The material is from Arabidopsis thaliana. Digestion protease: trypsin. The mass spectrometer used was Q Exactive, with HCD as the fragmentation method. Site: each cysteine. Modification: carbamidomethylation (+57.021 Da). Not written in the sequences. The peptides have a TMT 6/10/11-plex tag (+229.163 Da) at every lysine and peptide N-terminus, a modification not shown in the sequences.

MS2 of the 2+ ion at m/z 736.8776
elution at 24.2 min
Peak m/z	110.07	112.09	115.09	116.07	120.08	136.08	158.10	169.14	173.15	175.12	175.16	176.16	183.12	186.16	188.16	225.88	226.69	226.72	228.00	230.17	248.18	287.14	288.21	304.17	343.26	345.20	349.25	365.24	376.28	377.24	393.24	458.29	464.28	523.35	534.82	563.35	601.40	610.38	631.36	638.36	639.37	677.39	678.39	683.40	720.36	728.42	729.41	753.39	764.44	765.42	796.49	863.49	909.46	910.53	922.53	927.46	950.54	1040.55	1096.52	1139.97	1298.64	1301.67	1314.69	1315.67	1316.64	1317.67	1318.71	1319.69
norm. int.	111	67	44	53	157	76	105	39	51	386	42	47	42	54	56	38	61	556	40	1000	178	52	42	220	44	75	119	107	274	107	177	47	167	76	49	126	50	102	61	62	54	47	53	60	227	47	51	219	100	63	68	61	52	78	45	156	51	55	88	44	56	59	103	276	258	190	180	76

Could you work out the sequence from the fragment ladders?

For the precursor at m/z 736.8776 in charge state 2+, the neutral mass is 1471.741 Da.

y ions read from the C-terminal end; the starting point is water plus a proton (19.018):
y1 175.12: +156.10 = R
y2 304.17: +129.05 = E
y(n) 720.36: +416.19 = an unread stretch
y(n) 1096.52: +376.16 = an unread stretch
Beyond the last y ion, up to the whole peptide (MH+): 376.23 = F with the terminal +229.16

Starting from a proton (1.007), the b series reads from the N-terminus:
b1 377.24: +376.23 = F with the terminal +229.16
b3 638.36: +261.12 = possibly F + N
b4 753.39: +115.03 = D
b6 927.46: +174.07 = a gap consistent with S + S
b7 1040.55: +113.09 = L/I
b9 1298.64: +258.09 = a gap consistent with E + E
Delta mass, final b ion to full peptide (MH+ minus water): 156.10 = R

Between the cleavages of b 1040.55 and y 304.17, by the precursor mass: 129.04 = E

The steps fix F<261.12>D<174.07>LEER, where a mass stands for residues that they leave open. Any L could be I.

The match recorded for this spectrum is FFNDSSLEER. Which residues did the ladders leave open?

The gap of 261.12 is FN, calculated 261.111.
The gap of 174.07 is SS, calculated 174.064.
Calculated mass 1471.715 Da; observed 1471.741 Da.

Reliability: very strong
What each peak is: imm. R-NH3 112.09, imm. F 120.08, y1-NH3 158.10, y1 175.12, cleaved tag 230.17, y2-NH3 287.14, y2 304.17, a1 349.25, b1 377.24, b3 638.36, y6 720.36, b4 753.39, b6-H2O 909.46, b6 927.46, b7 1040.55, y9 1096.52, b9 1298.64